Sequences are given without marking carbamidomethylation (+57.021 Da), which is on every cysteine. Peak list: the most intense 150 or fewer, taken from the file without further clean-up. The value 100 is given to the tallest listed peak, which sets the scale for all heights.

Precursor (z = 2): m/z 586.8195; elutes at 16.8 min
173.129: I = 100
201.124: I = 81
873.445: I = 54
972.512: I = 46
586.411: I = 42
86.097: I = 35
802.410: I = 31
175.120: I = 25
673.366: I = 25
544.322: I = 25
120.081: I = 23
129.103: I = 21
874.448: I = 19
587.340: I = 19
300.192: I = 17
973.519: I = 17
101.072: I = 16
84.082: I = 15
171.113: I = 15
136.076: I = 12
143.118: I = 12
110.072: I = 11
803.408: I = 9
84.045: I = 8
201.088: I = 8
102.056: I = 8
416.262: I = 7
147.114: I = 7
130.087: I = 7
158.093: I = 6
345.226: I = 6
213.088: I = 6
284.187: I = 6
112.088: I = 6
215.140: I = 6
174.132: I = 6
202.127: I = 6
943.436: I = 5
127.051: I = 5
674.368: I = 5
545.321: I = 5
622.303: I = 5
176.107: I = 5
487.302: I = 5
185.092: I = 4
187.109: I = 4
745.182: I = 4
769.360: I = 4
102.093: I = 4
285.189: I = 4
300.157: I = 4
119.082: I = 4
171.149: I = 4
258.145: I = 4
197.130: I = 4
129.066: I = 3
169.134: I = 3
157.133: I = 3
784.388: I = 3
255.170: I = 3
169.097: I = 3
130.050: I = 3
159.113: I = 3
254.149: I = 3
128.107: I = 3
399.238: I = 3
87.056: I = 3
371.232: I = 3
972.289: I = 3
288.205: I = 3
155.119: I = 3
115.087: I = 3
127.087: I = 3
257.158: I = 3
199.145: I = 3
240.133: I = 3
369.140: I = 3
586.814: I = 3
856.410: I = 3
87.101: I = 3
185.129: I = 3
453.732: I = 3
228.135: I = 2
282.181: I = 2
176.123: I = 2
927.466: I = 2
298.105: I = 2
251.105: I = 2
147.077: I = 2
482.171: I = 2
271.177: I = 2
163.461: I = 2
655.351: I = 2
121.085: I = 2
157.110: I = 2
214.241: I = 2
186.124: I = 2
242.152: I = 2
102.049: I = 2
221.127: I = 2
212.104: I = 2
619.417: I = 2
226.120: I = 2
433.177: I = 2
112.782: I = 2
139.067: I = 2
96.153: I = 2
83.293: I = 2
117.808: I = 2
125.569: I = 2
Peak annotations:
175.12	y1 +R
288.21	y2 +L
345.23	y3 +G
416.26	y4 +A
487.30	y5 +A
544.32	y6 +G
673.37	y7 +E
802.41	y8 +E
873.45	y9 +A
972.51	y10 +V
201.12	b2 +TV
300.19	b3 +V
371.23	b4 +A
157.11	y1-H2O
158.09	y1-NH3
271.18	y2-NH3
399.24	y4-NH3
655.35	y7-H2O
784.39	y8-H2O
856.41	y9-NH3
282.18	b3-H2O
173.13	a2
101.07	internal GA-CO
129.07	internal GA
143.12	internal VA-CO
171.11	internal VA
171.15	internal VV-CO
199.15	internal VV
201.09	internal AE
242.15	internal AGL
300.16	internal VAE
84.05	E-H2O immonium
86.10	L/I immonium
102.06	E immonium
112.09	R-NH3 immonium
87.10	L/I immonium 13C
174.13	a2 13C
176.12	y1 13C
202.13	b2 13C
545.32	y6 13C
674.37	y7 13C
803.41	y8 13C
874.45	y9 13C
973.52	y10 13C
Sequence: TVVAEEGAAGLR 0.99
Mods: none | Explained intensity: 66% | Cleavages seen: 10 of 11 | From protein: Phosphate carrier protein, putative (BN1205_029620, B9PRN1) | Organism: Toxoplasma gondii | Measured neutral mass: 1171.624 Da | Stretches of unproven order: T1-V2

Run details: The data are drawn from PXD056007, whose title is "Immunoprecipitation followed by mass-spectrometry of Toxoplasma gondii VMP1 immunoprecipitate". Material from Toxoplasma gondii RH was analysed. The study identifies interaction partners of the Toxoplasma gondii protein VMP1. Anti-HA immunoprecipitates from parasites expressing auxin-degradable, HA-tagged VMP1 (not treated with auxin) were compared with immunoprecipitates from the untagged parental line, in three experiments each. Experimental condition: strain: RH TIR1; material: tachyzoites grown in human foreskin fibroblasts; genotype: VMP1 auxin-inducible degron, HA-tagged; treatment: no auxin (IAA); time: 48 h post-infection; extract: anti-HA immunoprecipitate. Protein cleavage by trypsin. The instrument was Q Exactive HF, and the fragmentation method was HCD.